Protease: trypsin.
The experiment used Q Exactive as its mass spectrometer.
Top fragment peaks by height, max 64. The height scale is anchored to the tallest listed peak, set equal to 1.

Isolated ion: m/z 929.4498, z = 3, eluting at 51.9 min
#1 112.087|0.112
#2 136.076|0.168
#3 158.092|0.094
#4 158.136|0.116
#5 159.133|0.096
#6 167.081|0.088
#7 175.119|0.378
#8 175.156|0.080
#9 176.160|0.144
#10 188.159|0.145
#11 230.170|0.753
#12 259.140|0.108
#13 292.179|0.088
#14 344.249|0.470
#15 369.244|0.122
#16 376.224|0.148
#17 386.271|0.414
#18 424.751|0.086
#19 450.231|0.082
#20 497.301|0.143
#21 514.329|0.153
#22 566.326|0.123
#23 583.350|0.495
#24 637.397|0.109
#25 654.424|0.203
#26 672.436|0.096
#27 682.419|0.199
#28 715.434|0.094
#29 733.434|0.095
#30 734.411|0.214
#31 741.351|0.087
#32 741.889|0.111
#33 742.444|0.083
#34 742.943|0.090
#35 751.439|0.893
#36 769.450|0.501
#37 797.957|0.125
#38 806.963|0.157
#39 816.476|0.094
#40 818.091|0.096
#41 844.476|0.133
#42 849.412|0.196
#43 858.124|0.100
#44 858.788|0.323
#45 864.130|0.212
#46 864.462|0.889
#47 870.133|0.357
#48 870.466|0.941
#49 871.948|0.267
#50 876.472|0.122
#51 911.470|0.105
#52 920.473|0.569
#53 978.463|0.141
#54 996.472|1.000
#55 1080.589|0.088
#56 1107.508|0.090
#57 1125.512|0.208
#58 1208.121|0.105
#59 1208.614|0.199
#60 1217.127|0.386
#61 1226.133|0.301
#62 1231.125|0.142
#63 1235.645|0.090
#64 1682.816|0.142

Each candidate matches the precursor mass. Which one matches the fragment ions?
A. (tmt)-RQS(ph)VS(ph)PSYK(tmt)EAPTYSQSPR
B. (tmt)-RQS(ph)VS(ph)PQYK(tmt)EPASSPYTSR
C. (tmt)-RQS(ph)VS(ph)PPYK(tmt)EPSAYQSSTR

C = (tmt)-RQS(ph)VS(ph)PPYK(tmt)EPSAYQSSTR. b and y ion matches: 5 for A, 5 for B and 10 for C.

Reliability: fairly high
Ion assignments: 112.087 Imm-R-NH3, 136.076 Imm-Y, 158.092 y1-NH3, 175.119 y1, 230.170 whole tag, 259.140 y2-NH3, 292.179 b3-H3PO4^2, 386.271 b1, 450.231 y4, 497.301 b2-NH3, 514.329 b2, 583.350 b3-H3PO4, 682.419 b4-H3PO4, 715.434 int(PPYK(tmt)), 741.351 y6, 741.889 y11^2, 844.476 int(PPYK(tmt)E), 849.412 b5-H3PO4, 871.948 y13^2, 911.470 y14-H2O^2, 920.473 y14^2, 978.463 y9-H2O, 996.472 y9, 1107.508 y10-H2O, 1125.512 y10